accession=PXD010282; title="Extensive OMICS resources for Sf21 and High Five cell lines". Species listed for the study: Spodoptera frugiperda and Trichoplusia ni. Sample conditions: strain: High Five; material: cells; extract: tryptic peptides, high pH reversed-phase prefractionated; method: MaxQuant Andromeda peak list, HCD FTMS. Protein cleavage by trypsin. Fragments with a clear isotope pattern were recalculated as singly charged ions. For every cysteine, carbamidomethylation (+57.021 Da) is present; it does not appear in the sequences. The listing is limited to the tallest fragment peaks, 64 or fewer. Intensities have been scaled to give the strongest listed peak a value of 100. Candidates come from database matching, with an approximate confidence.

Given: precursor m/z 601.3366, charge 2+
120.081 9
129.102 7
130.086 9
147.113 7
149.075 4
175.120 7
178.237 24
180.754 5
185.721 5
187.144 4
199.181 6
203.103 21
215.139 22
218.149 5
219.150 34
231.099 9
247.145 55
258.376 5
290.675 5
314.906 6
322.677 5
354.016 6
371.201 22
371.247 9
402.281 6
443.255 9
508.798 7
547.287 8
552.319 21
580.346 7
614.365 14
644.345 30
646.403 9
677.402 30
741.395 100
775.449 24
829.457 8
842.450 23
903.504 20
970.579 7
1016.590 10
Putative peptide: VFITPPPGM(+15.99)VK, 99%
Mods: oxidation on M9
Formula: C57H92N12O14S
Error: +0.8 ppm
Explained intensity: 60%
Bond coverage: 6 of 10
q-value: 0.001
Protein's organism: Trichoplusia ni
Observed mass: 1200.659 Da
Order not shown by the fragments: V1-F2, P7-V10
Labelled peaks:
* 120.081 = immonium F
* 129.102 = y1-H2O
* 130.086 = y1-NH3
* 147.113 = y1
* 187.144 = internal IT-CO
* 215.139 = internal IT
* 219.150 = a2
* 247.145 = b2
* 290.675 = y6-CH4SO++
* 322.677 = y6++
* 371.201 = y7++
* 547.287 = y5
* 580.346 = y6-CH4SO
* 644.345 = y6
* 677.402 = y7-CH4SO
* 741.395 = y7
* 842.450 = y8